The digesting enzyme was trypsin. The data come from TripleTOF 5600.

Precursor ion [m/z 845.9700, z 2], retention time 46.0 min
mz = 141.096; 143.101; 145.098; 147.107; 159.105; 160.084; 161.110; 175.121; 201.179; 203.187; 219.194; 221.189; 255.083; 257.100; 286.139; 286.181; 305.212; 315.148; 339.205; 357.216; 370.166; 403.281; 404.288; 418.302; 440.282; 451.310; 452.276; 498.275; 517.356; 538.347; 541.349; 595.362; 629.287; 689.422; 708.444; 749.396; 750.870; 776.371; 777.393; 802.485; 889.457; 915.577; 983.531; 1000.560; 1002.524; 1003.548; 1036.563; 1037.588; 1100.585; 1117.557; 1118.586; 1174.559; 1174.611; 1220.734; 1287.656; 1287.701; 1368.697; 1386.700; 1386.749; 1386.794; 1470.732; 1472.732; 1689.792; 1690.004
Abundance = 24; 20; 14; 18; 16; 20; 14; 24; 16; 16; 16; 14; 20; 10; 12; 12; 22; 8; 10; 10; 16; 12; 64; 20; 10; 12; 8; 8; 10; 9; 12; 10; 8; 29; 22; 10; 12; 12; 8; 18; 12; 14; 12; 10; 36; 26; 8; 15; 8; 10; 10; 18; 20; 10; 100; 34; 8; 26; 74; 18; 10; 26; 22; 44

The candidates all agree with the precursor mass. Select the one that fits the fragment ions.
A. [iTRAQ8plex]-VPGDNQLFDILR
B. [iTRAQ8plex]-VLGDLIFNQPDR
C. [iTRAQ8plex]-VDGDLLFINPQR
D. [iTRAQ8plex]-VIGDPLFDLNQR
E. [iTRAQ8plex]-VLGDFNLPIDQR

[iTRAQ8plex]-VLGDLIFNQPDR, labeled B. b and y ion matches: 3 for A, 11 for B, 3 for C, 7 for D and 7 for E.

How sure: 99%
Annotation: 175.12 -> y1; 776.37 -> y6; 889.46 -> y7; 1002.52 -> y8; 1117.56 -> y9; 1287.66 -> y11; 404.29 -> b1; 517.36 -> b2; 689.42 -> b4; 802.49 -> b5; 915.58 -> b6; 370.17 -> y3-NH3; 1287.70 -> b9-NH3; 286.14 -> int. LGD; 305.21 -> intact tag